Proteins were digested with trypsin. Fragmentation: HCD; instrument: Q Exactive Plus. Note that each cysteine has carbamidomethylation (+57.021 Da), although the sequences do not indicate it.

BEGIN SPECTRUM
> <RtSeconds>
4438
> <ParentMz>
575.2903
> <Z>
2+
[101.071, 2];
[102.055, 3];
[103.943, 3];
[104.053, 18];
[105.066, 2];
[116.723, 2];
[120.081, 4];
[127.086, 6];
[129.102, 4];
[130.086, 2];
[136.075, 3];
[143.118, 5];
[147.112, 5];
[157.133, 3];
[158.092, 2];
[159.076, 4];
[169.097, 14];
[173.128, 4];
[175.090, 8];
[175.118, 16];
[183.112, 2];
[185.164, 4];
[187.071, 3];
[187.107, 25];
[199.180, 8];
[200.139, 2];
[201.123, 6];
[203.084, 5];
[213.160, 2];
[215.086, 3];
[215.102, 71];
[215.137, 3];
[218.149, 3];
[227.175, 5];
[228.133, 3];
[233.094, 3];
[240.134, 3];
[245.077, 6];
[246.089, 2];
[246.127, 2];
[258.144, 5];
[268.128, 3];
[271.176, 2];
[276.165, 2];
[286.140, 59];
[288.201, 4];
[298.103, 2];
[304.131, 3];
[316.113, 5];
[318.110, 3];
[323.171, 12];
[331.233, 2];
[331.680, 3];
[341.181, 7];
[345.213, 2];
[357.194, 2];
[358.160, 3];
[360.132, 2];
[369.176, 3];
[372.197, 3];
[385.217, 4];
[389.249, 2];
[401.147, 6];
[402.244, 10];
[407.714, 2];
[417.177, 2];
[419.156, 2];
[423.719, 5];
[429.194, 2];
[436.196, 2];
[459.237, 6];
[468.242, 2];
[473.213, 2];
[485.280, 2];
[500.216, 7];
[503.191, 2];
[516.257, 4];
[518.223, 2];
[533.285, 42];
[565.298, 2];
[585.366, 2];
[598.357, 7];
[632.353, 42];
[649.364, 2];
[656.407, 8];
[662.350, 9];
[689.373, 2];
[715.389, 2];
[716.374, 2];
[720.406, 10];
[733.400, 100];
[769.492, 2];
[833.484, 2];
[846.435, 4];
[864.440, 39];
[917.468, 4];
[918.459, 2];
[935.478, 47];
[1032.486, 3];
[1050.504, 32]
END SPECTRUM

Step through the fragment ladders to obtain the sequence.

Neutral precursor mass: 1148.566 Da, from m/z 575.2903 at charge 2+.

Here is the y series, read from the C-terminus and starting from water plus a proton (19.018):
y1 175.118: +156.100 = R
y2 288.201: +113.083 = L/I
y3 402.244: +114.043 = N
y4 533.285: +131.041 = M
y5 632.353: +99.068 = V
y6 733.400: +101.047 = T
y7 864.440: +131.040 = M
y8 935.478: +71.038 = A
y9 1050.504: +115.026 = D
From the last y ion to the whole peptide (MH+): 99.07 = V

Reading from the N-terminal end, the b series starts at a proton (1.007):
b2 215.102: +214.095 = a gap that could be D + V
b3 286.140: +71.038 = A
b4 417.177: +131.037 = M
b5 518.223: +101.046 = T

The match is the peptide VDAMTVMNIR. Its calculated mass is 1148.568 Da. Note that the steps do not separate L from I.

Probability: 99%
Assigned peaks:
- 733.400: y6
- 215.102: b2
- 286.140: b3
- 935.478: y8
- 632.353: y5
- 533.285: y4
- 864.440: y7
- 1050.504: y9
- 187.107: a2
- 104.053: imm M
- 175.118: y1
- 402.244: y3
- 175.090: int AM-CO
- 500.216: b5-H2O
- 201.123: int TV
- 459.237: y8-H2O^2+
- 423.719: y7-H2O^2+
- 203.084: int AM
- 258.144: a3
- 516.257: y4-NH3
- 917.468: y8-H2O
- 288.201: y2
- 159.076: int DA-CO
- 846.435: y7-H2O
- 385.217: y3-NH3
- 173.128: int TV-CO
- 187.071: int DA
- 268.128: b3-H2O
- 1032.486: y9-H2O
- 228.133: int NI
- 215.086: int MT-H2O
- 304.131: int AMT
- 233.094: int MT
- 318.110: int DAM
- 183.112: int TV-H2O
- 715.389: y6-H2O
- 271.176: y2-NH3
- 716.374: y6-NH3
- 200.139: int NI-CO
- 918.459: y8-NH3
- 417.177: b4
- 468.242: y8^2+
- 158.092: y1-NH3
- 419.156: int DAMT
- 518.223: b5
- 246.089: int MN